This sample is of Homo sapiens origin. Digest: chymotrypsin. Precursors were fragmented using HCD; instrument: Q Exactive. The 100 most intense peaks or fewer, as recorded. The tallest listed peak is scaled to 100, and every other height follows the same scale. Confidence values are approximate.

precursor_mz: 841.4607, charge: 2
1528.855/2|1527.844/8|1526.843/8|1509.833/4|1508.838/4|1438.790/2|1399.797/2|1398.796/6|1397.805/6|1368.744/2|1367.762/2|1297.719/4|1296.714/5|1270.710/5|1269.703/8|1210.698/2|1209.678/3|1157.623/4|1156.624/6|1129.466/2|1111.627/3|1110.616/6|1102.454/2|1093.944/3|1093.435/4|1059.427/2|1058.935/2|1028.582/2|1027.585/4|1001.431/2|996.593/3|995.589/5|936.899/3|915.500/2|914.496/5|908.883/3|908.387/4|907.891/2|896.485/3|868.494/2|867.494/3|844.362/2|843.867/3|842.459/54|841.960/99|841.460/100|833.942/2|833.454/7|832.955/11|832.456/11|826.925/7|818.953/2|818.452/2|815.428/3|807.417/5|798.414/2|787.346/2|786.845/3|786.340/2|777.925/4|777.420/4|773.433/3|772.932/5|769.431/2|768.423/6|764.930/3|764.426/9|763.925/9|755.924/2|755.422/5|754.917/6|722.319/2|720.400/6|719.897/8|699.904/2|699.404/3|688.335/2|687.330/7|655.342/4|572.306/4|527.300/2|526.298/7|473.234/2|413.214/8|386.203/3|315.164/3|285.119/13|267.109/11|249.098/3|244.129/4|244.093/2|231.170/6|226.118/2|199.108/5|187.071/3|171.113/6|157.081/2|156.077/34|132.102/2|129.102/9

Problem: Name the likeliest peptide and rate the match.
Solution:
* KDAASVDKVLELKEH, high

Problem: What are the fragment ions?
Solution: y1 (156.077), y2 (285.119), y3 (413.214), y4 (526.298), y5 (655.342), y6 (768.423), y7 (867.494), y8 (995.589), y9 (1110.616), y10 (1209.678), y11 (1296.714), y12 (1367.762), y13 (1438.790), y13(2+) (719.897), b2 (244.129), b3 (315.164), b4 (386.203), b5 (473.234), b6 (572.306), b7 (687.330), b8 (815.428), b9 (914.496), b10 (1027.585), b11 (1156.624), b12 (1269.703), b13 (1397.805), b13(2+) (699.404), b14 (1526.843), b14(2+) (763.925), y2-H2O (267.109), b2-H2O (226.118), b9-H2O (896.485), b14-H2O (1508.838), b14-H2O(2+) (754.917), prec-H2O(2+) (832.456), prec(2+) (841.460), DA internal (187.071), y1 isotope (157.081), y4 isotope (527.300), b7 isotope (688.335), b13(2+) isotope (699.904), y13(2+) isotope (720.400), b14-H2O(2+) isotope (755.422), b14-H2O(2+) 2nd isotope (755.924), b14(2+) isotope (764.426), b14(2+) 2nd isotope (764.930), y6 isotope (769.431), prec-H2O(2+) isotope (832.955), prec-H2O(2+) 2nd isotope (833.454), prec(2+) isotope (841.960), prec(2+) 2nd isotope (842.459), y7 isotope (868.494), b9 isotope (915.500), y8 isotope (996.593), b10 isotope (1028.582), y9 isotope (1111.627), b11 isotope (1157.623), b12 isotope (1270.710), y11 isotope (1297.719), b14-H2O isotope (1509.833), b14 isotope (1527.844), b14 2nd isotope (1528.855)

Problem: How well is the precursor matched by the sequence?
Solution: The error is +1.3 ppm relative to the theoretical m/z of 841.4596.

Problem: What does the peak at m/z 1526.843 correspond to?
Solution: The identity of the m/z 1526.843 peak is b14: the first 14 residues (KDAASVDKVLELKE), charge 1+.